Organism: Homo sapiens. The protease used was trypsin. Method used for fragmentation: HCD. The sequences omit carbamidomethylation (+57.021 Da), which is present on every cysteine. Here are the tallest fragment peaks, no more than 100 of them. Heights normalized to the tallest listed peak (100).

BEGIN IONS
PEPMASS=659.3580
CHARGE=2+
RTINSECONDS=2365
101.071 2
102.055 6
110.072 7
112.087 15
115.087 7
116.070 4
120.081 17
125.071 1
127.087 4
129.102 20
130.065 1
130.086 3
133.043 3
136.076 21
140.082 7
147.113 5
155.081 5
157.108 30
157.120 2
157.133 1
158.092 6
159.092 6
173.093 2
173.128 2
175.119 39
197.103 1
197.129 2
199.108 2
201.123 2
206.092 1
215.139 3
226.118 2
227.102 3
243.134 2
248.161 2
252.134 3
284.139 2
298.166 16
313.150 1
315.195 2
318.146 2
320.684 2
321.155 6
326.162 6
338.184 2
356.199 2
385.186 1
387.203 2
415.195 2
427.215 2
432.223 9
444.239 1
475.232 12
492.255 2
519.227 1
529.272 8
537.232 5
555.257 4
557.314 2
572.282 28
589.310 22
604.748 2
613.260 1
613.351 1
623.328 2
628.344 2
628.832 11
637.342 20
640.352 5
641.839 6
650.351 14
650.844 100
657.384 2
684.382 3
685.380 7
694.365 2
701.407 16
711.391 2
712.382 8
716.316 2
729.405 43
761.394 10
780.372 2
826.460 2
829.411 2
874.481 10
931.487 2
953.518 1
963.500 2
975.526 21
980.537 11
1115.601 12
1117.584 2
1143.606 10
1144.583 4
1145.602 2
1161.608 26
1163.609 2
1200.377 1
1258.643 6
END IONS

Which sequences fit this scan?
RWTLTAPPGYR
How sure: 99%
Other candidates: n/a

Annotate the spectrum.
175.12 is y(1) | 338.18 is y(2) | 492.26 is y(4) | 589.31 is y(5) | 761.39 is y(7) | 874.48 is y(8) | 975.53 is y(9) | 1161.61 is y(10) | 444.24 is b(3) | 557.31 is b(4) | 729.41 is b(6) | 826.46 is b(7) | 980.54 is b(9) | 1143.61 is b(10) | 157.11 is y(1)-H2O | 158.09 is y(1)-NH3 | 321.16 is y(2)-NH3 | 475.23 is y(4)-NH3 | 572.28 is y(5)-NH3 | 1144.58 is y(10)-NH3 | 326.16 is b(2)-NH3 | 427.22 is b(3)-NH3 | 640.35 is b(5)-H2O | 320.68 is b(5)-H2O^2 | 711.39 is b(6)-H2O | 712.38 is b(6)-NH3 | 356.20 is b(6)-H2O^2 | 963.50 is b(9)-NH3 | 315.20 is a(2) | 701.41 is a(6) | 1115.60 is a(10) | 650.35 is parent-H2O^2 | 650.84 is parent-NH3^2 | 127.09 is internal PG-CO | 155.08 is internal PG | 173.09 is internal TA | 197.13 is internal TL-H2O | 215.14 is internal TL | 252.13 is internal PPG | 318.15 is internal PGY | 415.20 is internal PPGY | 112.09 is imm R-NH3 | 136.08 is imm Y | 159.09 is imm W

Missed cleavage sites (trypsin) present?
No cut occurred after R1, so the count is 1.

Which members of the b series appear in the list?
b3, b4, b6, b7, b9 and b10.

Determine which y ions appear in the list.
y1, y2, y4, y5, y7, y8, y9 and y10.

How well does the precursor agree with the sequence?
From the calculated m/z, 659.3568, an error of +1.9 ppm follows.